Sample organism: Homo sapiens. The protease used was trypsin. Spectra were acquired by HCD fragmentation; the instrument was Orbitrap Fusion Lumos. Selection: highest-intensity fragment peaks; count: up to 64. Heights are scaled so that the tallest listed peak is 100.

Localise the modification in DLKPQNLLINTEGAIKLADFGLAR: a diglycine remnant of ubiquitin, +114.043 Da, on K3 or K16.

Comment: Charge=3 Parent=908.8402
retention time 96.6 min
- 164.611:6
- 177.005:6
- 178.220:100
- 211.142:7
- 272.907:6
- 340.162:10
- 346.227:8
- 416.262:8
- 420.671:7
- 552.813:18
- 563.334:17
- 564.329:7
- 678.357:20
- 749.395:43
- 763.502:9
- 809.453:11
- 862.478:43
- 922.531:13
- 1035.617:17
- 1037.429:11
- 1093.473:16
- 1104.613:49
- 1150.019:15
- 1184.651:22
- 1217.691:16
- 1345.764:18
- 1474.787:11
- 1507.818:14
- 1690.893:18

The modified residue is K16: DLKPQNLLINTEGAIK(+114.04)LADFGLAR. Take y9 at 1104.613, y21++ at 1184.651 and y12 at 1345.764: this evidence fits K16 and not K3.

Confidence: 0.99
Peak identities:
* 1104.613 = y9
* 862.478 = y8
* 749.395 = y7
* 1184.651 = y21++
* 678.357 = y6
* 1345.764 = y12
* 552.813 = y9++
* 563.334 = y5
* 1035.617 = b9
* 1217.691 = y10
* 1507.818 = b14
* 922.531 = b8
* 1474.787 = y13
* 809.453 = b7
* 340.162 = int PQN
* 416.262 = y4